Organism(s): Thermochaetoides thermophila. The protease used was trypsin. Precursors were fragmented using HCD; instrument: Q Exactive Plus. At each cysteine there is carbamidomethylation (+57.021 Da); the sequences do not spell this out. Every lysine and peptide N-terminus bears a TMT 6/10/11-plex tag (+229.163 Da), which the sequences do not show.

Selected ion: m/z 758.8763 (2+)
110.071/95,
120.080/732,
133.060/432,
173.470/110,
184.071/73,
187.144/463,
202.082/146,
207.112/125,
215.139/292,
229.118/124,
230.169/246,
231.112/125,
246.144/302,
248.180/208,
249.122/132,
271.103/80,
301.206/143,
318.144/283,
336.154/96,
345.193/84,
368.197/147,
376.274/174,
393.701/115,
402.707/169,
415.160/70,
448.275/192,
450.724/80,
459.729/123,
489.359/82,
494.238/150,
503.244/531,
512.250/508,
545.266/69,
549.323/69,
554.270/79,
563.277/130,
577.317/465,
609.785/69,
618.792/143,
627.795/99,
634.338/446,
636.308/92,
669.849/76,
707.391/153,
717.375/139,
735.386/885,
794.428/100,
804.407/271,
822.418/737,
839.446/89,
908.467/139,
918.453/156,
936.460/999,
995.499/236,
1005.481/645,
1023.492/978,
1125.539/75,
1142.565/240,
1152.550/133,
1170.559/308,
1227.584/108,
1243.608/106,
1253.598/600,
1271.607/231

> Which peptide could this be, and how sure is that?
{"AFEGTSNSFTLN": "99%"}

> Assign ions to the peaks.
120.080: Imm-F
133.060: y1
184.071: internal SN-H2O
187.144: internal TL-CO
202.082: internal SN
215.139: internal TL
229.118: y2-NH3
230.169: tag ion
231.112: internal FT-H2O
246.144: y2
249.122: internal FT
301.206: b1
318.144: internal SFT-H2O
336.154: internal SFT
448.275: b2
549.323: a3
563.277: y5-H2O
577.317: b3
634.338: b4
707.391: a5
717.375: b5-H2O
735.386: b5
794.428: a6
804.407: b6-H2O
822.418: b6
908.467: a7
918.453: b7-H2O
936.460: b7
995.499: a8
1005.481: b8-H2O
1023.492: b8
1142.565: a9
1152.550: b9-H2O
1170.559: b9
1243.608: a10
1253.598: b10-H2O
1271.607: b10

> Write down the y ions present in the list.
y1 and y2.

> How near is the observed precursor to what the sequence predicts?
The theoretical value, m/z 758.8777, yields a relative error of -1.8 ppm.

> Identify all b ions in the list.
b1, b2, b3, b4, b5, b6, b7, b8, b9 and b10.

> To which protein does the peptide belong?
Neutral ceramidase (CTHT_0041230, G0SA72, Chaetomium thermophilum), residues 740 to 751.